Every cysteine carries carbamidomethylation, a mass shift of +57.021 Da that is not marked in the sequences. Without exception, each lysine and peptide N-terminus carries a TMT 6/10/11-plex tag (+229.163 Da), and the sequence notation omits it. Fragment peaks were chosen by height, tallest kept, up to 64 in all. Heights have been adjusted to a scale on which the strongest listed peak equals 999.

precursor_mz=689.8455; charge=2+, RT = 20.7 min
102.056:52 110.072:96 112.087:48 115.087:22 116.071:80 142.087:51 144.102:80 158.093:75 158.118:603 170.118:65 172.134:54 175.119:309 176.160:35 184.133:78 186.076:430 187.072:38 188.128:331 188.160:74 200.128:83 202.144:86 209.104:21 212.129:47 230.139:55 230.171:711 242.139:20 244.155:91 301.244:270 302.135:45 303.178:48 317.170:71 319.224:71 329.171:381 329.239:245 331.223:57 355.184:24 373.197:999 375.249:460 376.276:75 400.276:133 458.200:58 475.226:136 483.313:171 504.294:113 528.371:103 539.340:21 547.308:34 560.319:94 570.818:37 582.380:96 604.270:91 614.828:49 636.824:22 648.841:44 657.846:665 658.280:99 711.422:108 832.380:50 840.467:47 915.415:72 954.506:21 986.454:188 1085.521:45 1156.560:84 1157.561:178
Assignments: 175.12 y1 +R; 475.23 y4 +NGE; 604.27 y5 +E; 832.38 y7 +VE; 329.24 b1 +V; 400.28 b2 +A; 547.31 b3 +M[Oxidation]; 158.09 y1-17; 458.20 y4-17; 915.42 y8-64; 986.45 y9-64; 483.31 b3-64; 582.38 b4-64; 711.42 b5-64; 840.47 b6-64; 954.51 b7-64; 301.24 a1; 657.85 precursor-64^2; 102.06 immonium E; 112.09 immonium R-17; 230.17 intact tag
Putative peptide: VAM[Oxidation]VEENGER
How sure: confident, 99%
Other possibilities: nothing close
Modified residues: oxidation on M3 | Precursor mass error: +0.2 ppm | Backbone bonds with an ion: 6 of 9 | Protein match: NudC domain-containing protein 3 (Nudcd3, Q8R1N4) | Location: 228-237 | Species: Mus musculus

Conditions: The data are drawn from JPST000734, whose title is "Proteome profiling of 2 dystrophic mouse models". The origin of the sample is Mus musculus. Experimental condition: strain: C57BL/6 background; material: tibialis anterior muscle; health: mixed: healthy and Duchenne muscular dystrophy models; time: 80 weeks of age; multiplexed genotypes: wild type, mdx, mdx52 (3 mice each); fraction: IEF fraction 37. Proteolytic enzyme: trypsin. Recorded with HCD fragmentation (instrument: Q Exactive).